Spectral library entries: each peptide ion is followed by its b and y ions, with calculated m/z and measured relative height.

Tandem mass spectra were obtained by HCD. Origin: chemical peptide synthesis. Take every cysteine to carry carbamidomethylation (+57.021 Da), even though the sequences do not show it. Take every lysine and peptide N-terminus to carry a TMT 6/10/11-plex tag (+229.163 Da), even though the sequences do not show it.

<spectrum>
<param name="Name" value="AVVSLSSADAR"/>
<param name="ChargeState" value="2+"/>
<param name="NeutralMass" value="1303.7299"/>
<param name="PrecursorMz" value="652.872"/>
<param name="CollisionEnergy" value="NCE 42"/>
<peak_mz>175.119 246.156 301.207 361.183 400.276 499.344 519.252 586.376 606.284 699.460 719.368 786.492 806.400 905.469 1004.537 1059.588</peak_mz>
<ab>200 999 310 20 260 150 10 170 20 50 20 40 40 40 30 40</ab>
<assignment>"y1" "y2" "b1" "y3" "b2" "b3" "y5" "b4" "y6" "b5" "y7" "b6" "y8" "y9" "y10" "b9"</assignment>
</spectrum>

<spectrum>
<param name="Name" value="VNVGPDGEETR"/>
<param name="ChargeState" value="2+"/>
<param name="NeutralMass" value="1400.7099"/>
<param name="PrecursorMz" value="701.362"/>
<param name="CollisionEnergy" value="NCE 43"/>
<peak_mz>175.119 276.167 329.239 405.209 443.282 534.252 542.350 591.273 599.371 706.300 803.353 811.451 860.374 868.473 959.443 997.515 1073.486 1126.558</peak_mz>
<ab>400 689 400 160 659 10 220 999 310 20 70 190 170 70 60 80 110 30</ab>
<assignment>"y1" "y2" "b1" "y3" "b2" "y4" "b3" "y5" "b4" "y6" "y7" "b6" "y8" "b7" "y9" "b8" "y10" "b9"</assignment>
</spectrum>

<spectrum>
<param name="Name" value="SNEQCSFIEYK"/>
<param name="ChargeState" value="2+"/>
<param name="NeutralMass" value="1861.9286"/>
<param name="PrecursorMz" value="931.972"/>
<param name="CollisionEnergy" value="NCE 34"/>
<peak_mz>317.202 376.276 431.245 539.339 560.288 668.382 688.346 781.466 848.377 928.534 935.409 1015.566 1082.477 1175.597 1195.562 1303.655 1324.604 1432.698 1487.667 1546.741</peak_mz>
<ab>350 779 230 999 629 699 380 380 350 260 330 240 490 280 460 190 519 90 130 50</ab>
<assignment>"b1" "y1" "b2" "y2" "b3" "y3" "b4" "y4" "b5" "y5" "b6" "y6" "b7" "y7" "b8" "y8" "b9" "y9" "b10" "y10"</assignment>
</spectrum>

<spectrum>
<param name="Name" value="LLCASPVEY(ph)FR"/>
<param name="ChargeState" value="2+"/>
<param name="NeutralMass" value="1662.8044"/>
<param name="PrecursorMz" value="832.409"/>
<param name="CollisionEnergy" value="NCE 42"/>
<peak_mz>175.119 322.187 343.254 456.338 565.217 616.369 687.406 694.260 774.438 890.381 970.559 977.413 1048.450 1099.602 1208.481 1321.565 1489.700</peak_mz>
<ab>549 110 999 440 230 340 230 70 420 240 70 100 90 60 80 90 40</ab>
<assignment>"y1" "y2" "b1" "b2" "y3" "b3" "b4" "y4" "b5" "y6" "b7" "y7" "y8" "b8" "y9" "y10" "b10"</assignment>
</spectrum>

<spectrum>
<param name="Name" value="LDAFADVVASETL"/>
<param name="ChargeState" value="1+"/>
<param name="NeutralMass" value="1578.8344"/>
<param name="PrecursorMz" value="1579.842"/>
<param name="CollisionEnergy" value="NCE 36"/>
<peak_mz>343.254 458.281 529.318 676.387 747.424 862.451 961.519 1060.588 1131.625 1218.657</peak_mz>
<ab>100 460 240 210 130 999 280 130 40 10</ab>
<assignment>"b1" "b2" "b3" "b4" "b5" "b6" "b7" "b8" "b9" "b10"</assignment>
</spectrum>

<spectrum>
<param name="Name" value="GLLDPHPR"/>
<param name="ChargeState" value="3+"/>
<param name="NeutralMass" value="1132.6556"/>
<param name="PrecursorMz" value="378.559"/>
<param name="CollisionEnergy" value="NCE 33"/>
<peak_mz>175.119 205.119 253.645 272.172 287.192 400.276 409.231 506.283 513.360 628.387</peak_mz>
<ab>210 380 699 999 110 260 270 100 90 390</ab>
<assignment>"y1" "y3^2" "y4^2" "y2" "b1" "b2" "y3" "y4" "b3" "b4"</assignment>
</spectrum>

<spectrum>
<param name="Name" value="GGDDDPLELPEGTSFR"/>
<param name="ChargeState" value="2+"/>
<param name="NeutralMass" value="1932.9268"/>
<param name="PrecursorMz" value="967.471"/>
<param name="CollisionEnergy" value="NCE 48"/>
<peak_mz>175.119 287.192 322.187 344.213 409.219 459.240 510.267 567.289 574.267 689.294 696.331 786.347 793.384 899.431 906.468 1028.473 1035.510 1245.647</peak_mz>
<ab>420 140 110 90 60 360 30 250 500 999 30 80 100 70 110 60 20 140</ab>
<assignment>"y1" "b1" "y2" "b2" "y3" "b3" "y4" "y5" "b4" "b5" "y6" "b6" "y7" "b7" "y8" "b8" "y9" "y11"</assignment>
</spectrum>

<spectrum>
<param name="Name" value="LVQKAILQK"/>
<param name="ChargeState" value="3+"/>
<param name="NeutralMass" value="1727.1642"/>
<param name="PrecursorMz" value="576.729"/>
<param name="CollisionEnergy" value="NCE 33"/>
<peak_mz>343.254 376.276 442.323 464.323 499.842 504.334 556.384 570.381 579.902 612.926 617.418 643.932 676.955 693.466 730.502 801.540</peak_mz>
<ab>307 230 154 307 538 307 999 77 154 461 538 307 154 461 154 154</ab>
<assignment>"b1" "y1" "b2" "b4^2" "b5^2" "y2" "b6^2" "b3" "y6^2" "b7^2" "y3" "y7^2" "b8^2" "y8^2" "y4" "y5"</assignment>
</spectrum>

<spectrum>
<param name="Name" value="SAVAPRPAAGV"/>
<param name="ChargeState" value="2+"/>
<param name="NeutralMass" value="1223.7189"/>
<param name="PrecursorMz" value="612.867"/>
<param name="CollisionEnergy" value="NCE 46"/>
<peak_mz>118.086 175.108 246.145 317.202 388.239 406.253 414.235 487.308 490.298 554.327 558.345 570.336 655.398 667.389 738.426 837.494 908.531</peak_mz>
<ab>70 140 90 340 609 120 470 909 20 40 999 20 40 170 140 60 80</ab>
<assignment>"y1" "y2" "y3" "b1" "b2" "b6^2" "y5" "b3" "b8^2" "b10^2" "b4" "y6" "b5" "y7" "y8" "y9" "y10"</assignment>
</spectrum>